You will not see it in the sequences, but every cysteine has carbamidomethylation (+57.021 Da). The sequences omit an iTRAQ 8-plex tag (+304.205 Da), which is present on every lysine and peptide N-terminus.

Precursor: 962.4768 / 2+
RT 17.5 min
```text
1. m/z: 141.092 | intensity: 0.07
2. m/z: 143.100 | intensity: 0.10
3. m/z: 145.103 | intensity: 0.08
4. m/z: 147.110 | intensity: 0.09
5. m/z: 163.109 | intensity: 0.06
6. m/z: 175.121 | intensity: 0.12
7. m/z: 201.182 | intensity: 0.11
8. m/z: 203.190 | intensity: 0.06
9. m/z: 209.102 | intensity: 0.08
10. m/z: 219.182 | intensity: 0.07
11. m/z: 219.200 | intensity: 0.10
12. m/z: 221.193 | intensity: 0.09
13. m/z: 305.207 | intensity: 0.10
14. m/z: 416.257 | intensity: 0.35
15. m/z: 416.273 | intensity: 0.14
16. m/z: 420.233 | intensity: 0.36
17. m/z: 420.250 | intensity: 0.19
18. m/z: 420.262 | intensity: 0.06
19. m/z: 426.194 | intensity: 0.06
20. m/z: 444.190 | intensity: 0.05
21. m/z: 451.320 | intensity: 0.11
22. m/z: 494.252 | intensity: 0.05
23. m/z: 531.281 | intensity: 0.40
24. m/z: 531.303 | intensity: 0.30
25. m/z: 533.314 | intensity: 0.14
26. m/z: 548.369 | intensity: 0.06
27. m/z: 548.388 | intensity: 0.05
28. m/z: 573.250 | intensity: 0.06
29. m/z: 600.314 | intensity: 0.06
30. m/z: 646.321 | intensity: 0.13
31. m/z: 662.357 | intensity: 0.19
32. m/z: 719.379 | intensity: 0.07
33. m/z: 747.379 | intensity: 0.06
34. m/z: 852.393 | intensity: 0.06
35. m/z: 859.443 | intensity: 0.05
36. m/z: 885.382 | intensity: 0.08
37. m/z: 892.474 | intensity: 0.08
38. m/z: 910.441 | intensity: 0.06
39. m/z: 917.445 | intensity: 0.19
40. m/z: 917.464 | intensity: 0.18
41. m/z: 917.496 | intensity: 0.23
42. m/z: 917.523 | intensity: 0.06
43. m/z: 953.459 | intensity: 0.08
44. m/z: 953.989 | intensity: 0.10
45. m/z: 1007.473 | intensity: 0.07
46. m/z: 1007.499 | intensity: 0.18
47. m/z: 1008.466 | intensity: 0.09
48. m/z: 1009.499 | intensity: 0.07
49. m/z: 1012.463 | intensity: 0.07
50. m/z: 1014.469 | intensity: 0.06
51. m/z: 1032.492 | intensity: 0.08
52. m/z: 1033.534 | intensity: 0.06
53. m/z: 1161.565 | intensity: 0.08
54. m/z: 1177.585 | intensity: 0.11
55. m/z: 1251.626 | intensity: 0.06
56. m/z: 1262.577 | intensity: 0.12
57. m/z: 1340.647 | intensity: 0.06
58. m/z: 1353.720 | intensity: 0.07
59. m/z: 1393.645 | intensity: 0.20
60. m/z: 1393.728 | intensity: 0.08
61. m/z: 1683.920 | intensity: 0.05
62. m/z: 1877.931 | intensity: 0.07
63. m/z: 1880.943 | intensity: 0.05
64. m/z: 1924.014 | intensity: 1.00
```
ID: DLETEDGLTN(+0.98)DQLR [99%]
Molecular formula: C72[13C]7H130N21[15N]O33; Theoretical neutral mass: 1922.9376 Da; Explained intensity: 34%; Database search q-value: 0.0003; Protein match: acetyl-CoA carboxytransferase (accA2, E6Y6R9); Location: 730-743; Species: Arachis hypogaea
Ions assigned:
```text
1. m/z: 141.092 | intensity: 0.07 | id: ?
2. m/z: 143.100 | intensity: 0.10 | id: ?
3. m/z: 145.103 | intensity: 0.08 | id: ?
4. m/z: 147.110 | intensity: 0.09 | id: ?
5. m/z: 163.109 | intensity: 0.06 | id: ?
6. m/z: 175.121 | intensity: 0.12 | id: y1
7. m/z: 201.182 | intensity: 0.11 | id: ?
8. m/z: 203.190 | intensity: 0.06 | id: ?
9. m/z: 209.102 | intensity: 0.08 | id: ?
10. m/z: 219.182 | intensity: 0.07 | id: ?
11. m/z: 219.200 | intensity: 0.10 | id: ?
12. m/z: 221.193 | intensity: 0.09 | id: ?
13. m/z: 305.207 | intensity: 0.10 | id: ?
14. m/z: 416.257 | intensity: 0.35 | id: y3
15. m/z: 416.273 | intensity: 0.14 | id: ?
16. m/z: 420.233 | intensity: 0.36 | id: b1
17. m/z: 420.250 | intensity: 0.19 | id: ?
18. m/z: 420.262 | intensity: 0.06 | id: ?
19. m/z: 426.194 | intensity: 0.06 | id: ?
20. m/z: 444.190 | intensity: 0.05 | id: ?
21. m/z: 451.320 | intensity: 0.11 | id: ?
22. m/z: 494.252 | intensity: 0.05 | id: ?
23. m/z: 531.281 | intensity: 0.40 | id: y4
24. m/z: 531.303 | intensity: 0.30 | id: ?
25. m/z: 533.314 | intensity: 0.14 | id: b2
26. m/z: 548.369 | intensity: 0.06 | id: ?
27. m/z: 548.388 | intensity: 0.05 | id: ?
28. m/z: 573.250 | intensity: 0.06 | id: ?
29. m/z: 600.314 | intensity: 0.06 | id: ?
30. m/z: 646.321 | intensity: 0.13 | id: y5
31. m/z: 662.357 | intensity: 0.19 | id: b3
32. m/z: 719.379 | intensity: 0.07 | id: ?
33. m/z: 747.379 | intensity: 0.06 | id: ?
34. m/z: 852.393 | intensity: 0.06 | id: ?
35. m/z: 859.443 | intensity: 0.05 | id: ?
36. m/z: 885.382 | intensity: 0.08 | id: ?
37. m/z: 892.474 | intensity: 0.08 | id: b5
38. m/z: 910.441 | intensity: 0.06 | id: ?
39. m/z: 917.445 | intensity: 0.19 | id: ?
40. m/z: 917.464 | intensity: 0.18 | id: y8
41. m/z: 917.496 | intensity: 0.23 | id: ?
42. m/z: 917.523 | intensity: 0.06 | id: ?
43. m/z: 953.459 | intensity: 0.08 | id: prec-H2O 2+
44. m/z: 953.989 | intensity: 0.10 | id: ?
45. m/z: 1007.473 | intensity: 0.07 | id: b6
46. m/z: 1007.499 | intensity: 0.18 | id: ?
47. m/z: 1008.466 | intensity: 0.09 | id: ?
48. m/z: 1009.499 | intensity: 0.07 | id: ?
49. m/z: 1012.463 | intensity: 0.07 | id: ?
50. m/z: 1014.469 | intensity: 0.06 | id: y9-H2O
51. m/z: 1032.492 | intensity: 0.08 | id: y9
52. m/z: 1033.534 | intensity: 0.06 | id: ?
53. m/z: 1161.565 | intensity: 0.08 | id: ?
54. m/z: 1177.585 | intensity: 0.11 | id: b8
55. m/z: 1251.626 | intensity: 0.06 | id: ?
56. m/z: 1262.577 | intensity: 0.12 | id: y11
57. m/z: 1340.647 | intensity: 0.06 | id: ?
58. m/z: 1353.720 | intensity: 0.07 | id: ?
59. m/z: 1393.645 | intensity: 0.20 | id: b10
60. m/z: 1393.728 | intensity: 0.08 | id: ?
61. m/z: 1683.920 | intensity: 0.05 | id: ?
62. m/z: 1877.931 | intensity: 0.07 | id: ?
63. m/z: 1880.943 | intensity: 0.05 | id: ?
64. m/z: 1924.014 | intensity: 1.00 | id: ?
```

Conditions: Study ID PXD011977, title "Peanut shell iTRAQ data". Biological source: Arachis hypogaea. Peptides were generated by digestion with trypsin. Instrument of acquisition: TripleTOF 5600.